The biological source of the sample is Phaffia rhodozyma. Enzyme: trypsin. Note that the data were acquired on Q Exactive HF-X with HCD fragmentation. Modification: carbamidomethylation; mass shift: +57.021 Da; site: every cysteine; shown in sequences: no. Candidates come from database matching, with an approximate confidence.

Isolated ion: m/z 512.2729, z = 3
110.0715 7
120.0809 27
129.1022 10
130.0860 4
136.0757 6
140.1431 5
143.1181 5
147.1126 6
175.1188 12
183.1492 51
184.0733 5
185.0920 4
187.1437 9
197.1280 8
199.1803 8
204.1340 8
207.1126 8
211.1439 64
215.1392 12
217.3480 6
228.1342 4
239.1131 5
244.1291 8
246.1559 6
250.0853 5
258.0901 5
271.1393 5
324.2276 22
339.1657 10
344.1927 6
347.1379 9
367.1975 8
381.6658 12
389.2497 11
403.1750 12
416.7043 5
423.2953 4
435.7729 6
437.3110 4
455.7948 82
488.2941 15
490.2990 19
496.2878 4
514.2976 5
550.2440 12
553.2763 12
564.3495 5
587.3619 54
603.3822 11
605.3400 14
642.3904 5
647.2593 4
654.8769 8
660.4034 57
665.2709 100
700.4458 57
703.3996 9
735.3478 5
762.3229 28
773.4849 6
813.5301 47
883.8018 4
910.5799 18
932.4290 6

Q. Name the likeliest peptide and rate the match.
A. RMDFDPLGLTK(gg)K (very strong)

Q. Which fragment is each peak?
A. [(120.0809, "imm. F"), (129.1022, "y1-H2O"), (130.0860, "y1-NH3"), (147.1126, "y1"), (381.6658, "b6^2+"), (389.2497, "y2"), (403.1750, "b3"), (435.7729, "y7^2+"), (490.2990, "y3"), (514.2976, "internal GLTK(gg)"), (550.2440, "b4"), (603.3822, "y4"), (642.3904, "y5-H2O"), (647.2593, "b5-H2O"), (660.4034, "y5"), (665.2709, "b5"), (762.3229, "b6"), (773.4849, "y6"), (932.4290, "b8")]

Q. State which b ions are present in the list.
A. b3, b4, b5, b6 and b8.

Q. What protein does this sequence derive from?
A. Ph domain protein (A0A0F7SI44), residues 1423 to 1434.

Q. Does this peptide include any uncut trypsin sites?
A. 1 missed: after R1.

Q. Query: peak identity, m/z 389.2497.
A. m/z: 389.2497 | Ion: y2 | Description: the last 2 residues (KK), charge 1+